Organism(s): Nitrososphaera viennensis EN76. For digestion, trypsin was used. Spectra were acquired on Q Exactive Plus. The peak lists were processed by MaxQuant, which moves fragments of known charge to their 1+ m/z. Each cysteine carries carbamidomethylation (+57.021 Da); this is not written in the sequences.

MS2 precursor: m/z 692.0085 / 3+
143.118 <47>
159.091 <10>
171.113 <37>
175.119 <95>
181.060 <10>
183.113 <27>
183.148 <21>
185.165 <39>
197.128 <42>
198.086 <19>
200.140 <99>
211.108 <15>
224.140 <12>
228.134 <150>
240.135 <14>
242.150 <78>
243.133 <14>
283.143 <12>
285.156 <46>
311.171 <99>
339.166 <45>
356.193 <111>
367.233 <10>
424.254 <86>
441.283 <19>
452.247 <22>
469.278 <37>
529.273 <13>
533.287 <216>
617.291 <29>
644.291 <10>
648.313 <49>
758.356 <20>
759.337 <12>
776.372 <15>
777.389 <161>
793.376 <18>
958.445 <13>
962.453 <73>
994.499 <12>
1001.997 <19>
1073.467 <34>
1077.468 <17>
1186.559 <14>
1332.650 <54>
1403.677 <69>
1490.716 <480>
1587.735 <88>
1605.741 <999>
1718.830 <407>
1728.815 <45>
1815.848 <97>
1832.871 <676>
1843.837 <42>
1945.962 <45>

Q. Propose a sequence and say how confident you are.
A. AGLNIDSAVRDWQDCVVR
Assignment confidence: 99%
Competing matches: none in contention

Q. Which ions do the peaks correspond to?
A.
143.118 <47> [int. GL-CO]
159.091 <10> [Imm-W]
171.113 <37> [int. GL]
175.119 <95> [y1]
181.060 <10> [none]
183.113 <27> [none]
183.148 <21> [none]
185.165 <39> [none]
197.128 <42> [none]
198.086 <19> [none]
200.140 <99> [int. LN-CO]
211.108 <15> [none]
224.140 <12> [b3-H2O]
228.134 <150> [int. LN]
240.135 <14> [none]
242.150 <78> [b3]
243.133 <14> [none]
283.143 <12> [none]
285.156 <46> [int. GLN]
311.171 <99> [none]
339.166 <45> [b4-NH3]
356.193 <111> [b4]
367.233 <10> [none]
424.254 <86> [none]
441.283 <19> [a5]
452.247 <22> [b5-NH3]
469.278 <37> [b5]
529.273 <13> [none]
533.287 <216> [y4]
617.291 <29> [y9++]
644.291 <10> [none]
648.313 <49> [y5]
758.356 <20> [y6-H2O]
759.337 <12> [none]
776.372 <15> [y6]
777.389 <161> [none]
793.376 <18> [none]
958.445 <13> [none]
962.453 <73> [y7]
994.499 <12> [none]
1001.997 <19> [y17++]
1073.467 <34> [none]
1077.468 <17> [y8]
1186.559 <14> [none]
1332.650 <54> [y10]
1403.677 <69> [y11]
1490.716 <480> [y12]
1587.735 <88> [y13-H2O]
1605.741 <999> [y13]
1718.830 <407> [y14]
1728.815 <45> [none]
1815.848 <97> [y15-NH3]
1832.871 <676> [y15]
1843.837 <42> [none]
1945.962 <45> [y16]